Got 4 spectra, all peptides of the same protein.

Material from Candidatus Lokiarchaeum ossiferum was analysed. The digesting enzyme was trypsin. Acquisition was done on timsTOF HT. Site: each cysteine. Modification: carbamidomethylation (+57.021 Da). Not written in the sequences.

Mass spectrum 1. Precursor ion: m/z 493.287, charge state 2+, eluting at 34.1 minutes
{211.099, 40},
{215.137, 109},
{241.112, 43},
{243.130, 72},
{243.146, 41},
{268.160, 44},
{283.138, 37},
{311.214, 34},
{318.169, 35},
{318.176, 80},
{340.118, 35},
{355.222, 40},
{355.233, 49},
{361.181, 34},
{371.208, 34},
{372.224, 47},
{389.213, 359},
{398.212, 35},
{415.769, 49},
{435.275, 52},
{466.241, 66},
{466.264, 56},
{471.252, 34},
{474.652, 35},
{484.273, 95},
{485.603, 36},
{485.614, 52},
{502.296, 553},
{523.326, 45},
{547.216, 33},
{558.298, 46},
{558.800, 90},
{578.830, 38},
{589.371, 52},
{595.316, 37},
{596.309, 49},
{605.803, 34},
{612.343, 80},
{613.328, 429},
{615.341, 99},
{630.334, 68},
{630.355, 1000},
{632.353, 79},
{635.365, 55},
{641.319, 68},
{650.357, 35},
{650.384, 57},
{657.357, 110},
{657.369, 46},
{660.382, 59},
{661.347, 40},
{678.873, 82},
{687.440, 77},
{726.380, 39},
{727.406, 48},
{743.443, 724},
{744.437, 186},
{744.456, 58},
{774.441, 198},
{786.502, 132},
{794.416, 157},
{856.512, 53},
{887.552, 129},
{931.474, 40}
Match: ELIQLANGK, 99%
Ions assigned: {"215.137": "a2", "243.130": "b2", "318.176": "y3", "355.233": "internal LIQ", "372.224": "y7²⁺", "389.213": "y4", "466.264": "b4-H2O", "484.273": "b4", "502.296": "y5", "613.328": "y6-NH3", "630.355": "y6", "650.384": "b6-H2O", "743.443": "y7", "856.512": "y8"}

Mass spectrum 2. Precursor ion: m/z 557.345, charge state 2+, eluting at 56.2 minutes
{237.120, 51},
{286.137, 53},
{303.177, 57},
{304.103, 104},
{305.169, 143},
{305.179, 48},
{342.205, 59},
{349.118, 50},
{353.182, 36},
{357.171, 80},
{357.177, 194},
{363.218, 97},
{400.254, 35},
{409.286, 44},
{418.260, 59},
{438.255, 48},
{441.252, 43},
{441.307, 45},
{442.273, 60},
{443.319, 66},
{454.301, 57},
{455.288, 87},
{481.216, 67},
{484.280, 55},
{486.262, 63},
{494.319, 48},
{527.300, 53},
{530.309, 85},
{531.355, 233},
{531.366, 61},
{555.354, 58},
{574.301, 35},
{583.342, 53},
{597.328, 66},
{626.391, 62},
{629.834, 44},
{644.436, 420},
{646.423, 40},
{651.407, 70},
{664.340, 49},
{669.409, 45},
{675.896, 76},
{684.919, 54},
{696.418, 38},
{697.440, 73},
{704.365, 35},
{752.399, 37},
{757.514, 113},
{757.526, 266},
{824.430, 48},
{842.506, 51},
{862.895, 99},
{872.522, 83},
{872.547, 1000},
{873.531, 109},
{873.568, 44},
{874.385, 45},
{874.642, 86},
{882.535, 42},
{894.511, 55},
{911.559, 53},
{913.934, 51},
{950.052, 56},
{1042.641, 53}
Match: AGIDLLIITGK, 99%
Ions assigned: {"286.137": "internal GID", "305.179": "y3", "357.177": "b4", "400.254": "y4-H2O", "418.260": "y4", "441.307": "internal LIIT", "531.355": "y5", "583.342": "b6", "644.436": "y6", "696.418": "b7", "757.514": "y7", "872.547": "y8", "1042.641": "y10"}

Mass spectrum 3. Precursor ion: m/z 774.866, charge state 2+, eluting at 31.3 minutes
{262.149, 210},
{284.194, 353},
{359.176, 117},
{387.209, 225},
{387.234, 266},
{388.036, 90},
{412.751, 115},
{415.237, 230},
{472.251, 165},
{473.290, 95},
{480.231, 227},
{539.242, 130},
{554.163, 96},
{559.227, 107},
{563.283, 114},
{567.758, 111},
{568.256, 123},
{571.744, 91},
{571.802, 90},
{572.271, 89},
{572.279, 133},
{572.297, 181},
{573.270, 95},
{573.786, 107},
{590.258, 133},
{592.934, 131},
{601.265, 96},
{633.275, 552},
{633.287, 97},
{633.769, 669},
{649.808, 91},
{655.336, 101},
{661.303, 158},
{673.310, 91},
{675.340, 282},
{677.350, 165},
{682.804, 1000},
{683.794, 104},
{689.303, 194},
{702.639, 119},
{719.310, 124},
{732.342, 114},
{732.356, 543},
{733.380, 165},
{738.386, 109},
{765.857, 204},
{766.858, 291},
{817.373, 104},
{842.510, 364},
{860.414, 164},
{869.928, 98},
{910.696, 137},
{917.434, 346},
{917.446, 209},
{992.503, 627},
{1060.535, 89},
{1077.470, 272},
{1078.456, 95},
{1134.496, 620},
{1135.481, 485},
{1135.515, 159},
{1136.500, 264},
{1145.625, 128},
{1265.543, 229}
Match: IAVMGCGQGGENLSR, 99%
Ions assigned: {"262.149": "y2", "284.194": "b3", "359.176": "internal AVMG", "415.237": "b4", "472.251": "b5", "539.242": "y10²⁺", "559.227": "y11-NH3²⁺", "567.758": "y11²⁺", "568.256": "y11²⁺ 13C", "633.275": "y12²⁺", "675.340": "y6", "682.804": "y13²⁺", "689.303": "b7", "732.356": "y7", "765.857": "p-H2O²⁺", "817.373": "b8", "860.414": "y8", "917.446": "y9", "1077.470": "y10", "1134.496": "y11", "1265.543": "y12"}

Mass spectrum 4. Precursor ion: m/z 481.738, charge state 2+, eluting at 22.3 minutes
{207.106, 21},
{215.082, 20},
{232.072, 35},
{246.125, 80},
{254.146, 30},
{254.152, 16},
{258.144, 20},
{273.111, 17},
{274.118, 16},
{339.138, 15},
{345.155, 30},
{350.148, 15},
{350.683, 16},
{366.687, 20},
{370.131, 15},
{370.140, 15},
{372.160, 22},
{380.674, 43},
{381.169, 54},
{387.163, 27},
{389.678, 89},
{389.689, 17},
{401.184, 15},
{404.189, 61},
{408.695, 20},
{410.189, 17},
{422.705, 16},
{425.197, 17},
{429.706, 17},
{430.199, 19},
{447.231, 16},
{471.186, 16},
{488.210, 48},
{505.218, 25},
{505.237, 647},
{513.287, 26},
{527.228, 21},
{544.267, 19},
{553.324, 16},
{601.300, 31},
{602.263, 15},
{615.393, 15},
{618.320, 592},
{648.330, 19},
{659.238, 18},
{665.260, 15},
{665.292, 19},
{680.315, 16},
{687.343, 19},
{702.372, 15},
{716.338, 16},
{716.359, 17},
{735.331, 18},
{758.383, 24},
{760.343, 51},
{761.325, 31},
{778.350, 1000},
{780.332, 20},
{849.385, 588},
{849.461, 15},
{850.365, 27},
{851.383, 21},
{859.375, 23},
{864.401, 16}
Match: LACITNDR, 99%
Ions assigned: {"345.155": "b3", "380.674": "y6-H2O²⁺", "381.169": "y6-NH3²⁺", "387.163": "y3-NH3", "389.678": "y6²⁺", "404.189": "y3", "425.197": "y7²⁺", "488.210": "y4-NH3", "505.237": "y4", "618.320": "y5", "760.343": "y6-H2O", "761.325": "y6-NH3", "778.350": "y6", "849.385": "y7"}

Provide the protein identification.
Tungsten-containing aldehyde ferredoxin oxidoreductase (NEF87_000184, A0ABY6HK49).

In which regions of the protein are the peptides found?
AGIDLLIITGK (106-116), IAVMGCGQGGENLSR (160-174), LACITNDR (175-182), ELIQLANGK (225-233).

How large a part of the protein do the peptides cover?
43/628 residues (7%).